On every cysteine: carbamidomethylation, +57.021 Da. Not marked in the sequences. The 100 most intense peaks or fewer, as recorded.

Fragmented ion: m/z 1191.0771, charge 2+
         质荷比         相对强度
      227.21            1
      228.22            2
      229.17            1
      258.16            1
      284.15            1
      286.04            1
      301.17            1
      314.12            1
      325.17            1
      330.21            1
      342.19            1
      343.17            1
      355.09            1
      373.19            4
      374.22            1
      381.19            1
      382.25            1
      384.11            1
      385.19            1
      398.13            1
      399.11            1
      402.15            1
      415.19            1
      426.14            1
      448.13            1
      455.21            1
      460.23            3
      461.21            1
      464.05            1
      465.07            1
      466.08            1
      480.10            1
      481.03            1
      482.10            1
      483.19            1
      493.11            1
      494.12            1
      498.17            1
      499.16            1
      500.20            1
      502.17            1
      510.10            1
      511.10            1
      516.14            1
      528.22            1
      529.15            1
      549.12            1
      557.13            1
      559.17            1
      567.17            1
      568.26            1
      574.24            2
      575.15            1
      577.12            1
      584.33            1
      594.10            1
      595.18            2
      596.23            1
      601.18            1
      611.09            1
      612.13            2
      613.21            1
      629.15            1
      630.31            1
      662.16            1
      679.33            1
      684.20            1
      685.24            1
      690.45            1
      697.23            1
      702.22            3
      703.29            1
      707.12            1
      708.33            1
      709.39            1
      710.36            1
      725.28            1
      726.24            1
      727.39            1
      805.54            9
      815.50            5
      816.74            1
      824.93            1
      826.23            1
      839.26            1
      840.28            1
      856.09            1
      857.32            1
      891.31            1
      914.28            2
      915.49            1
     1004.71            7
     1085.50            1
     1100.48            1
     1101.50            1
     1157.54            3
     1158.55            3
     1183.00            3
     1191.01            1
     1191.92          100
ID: LNNGETIDYGFGWVLQNSPEK
Estimated probability: 0.99
Monoisotopic mass: 2380.1335 Da | Matched intensity: 17% | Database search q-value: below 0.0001 | From protein: Penicillin-binding protein 4* (pbpE, P32959) | Position in protein: 276-296 | Organism: Bacillus subtilis | Neutral mass: 2380.140 Da | Residues the ladder does not order: L1-N2, G4-E5, T6-D8, Y9-F11, W13-V14, P19-K21
Annotated peaks: {"815.50": "y7", "373.19": "y3", "1157.54": "y10", "460.23": "y4", "702.22": "y6", "574.24": "y5", "228.22": "b2", "703.29": "y6 iso1", "511.10": "b5-NH3", "528.22": "b5", "575.15": "y5 iso1", "342.19": "b3", "725.28": "b7-NH3", "1100.48": "y9", "314.12": "a3", "461.21": "y4 iso1", "374.22": "y3 iso1", "1101.50": "y9 iso1", "355.09": "y3-H2O", "857.32": "b8", "840.28": "b8-NH3", "529.15": "b5 iso1", "381.19": "b4-H2O", "258.16": "y2-H2O", "325.17": "b3-NH3", "601.18": "a6"}

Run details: The sample is from Bacillus subtilis subsp. subtilis NCIB 3610 = ATCC 6051 = DSM 10. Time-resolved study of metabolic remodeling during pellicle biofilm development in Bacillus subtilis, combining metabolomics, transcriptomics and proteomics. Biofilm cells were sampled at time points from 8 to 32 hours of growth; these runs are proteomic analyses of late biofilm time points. Recorded for this sample: strain: NCIB 3610; material: pellicle biofilm cells; time: 32 h. The protein sample was treated with trypsin for digestion. Fragmentation | HCD. Fragments were measured at unit resolution, so match them within 0.5 m/z.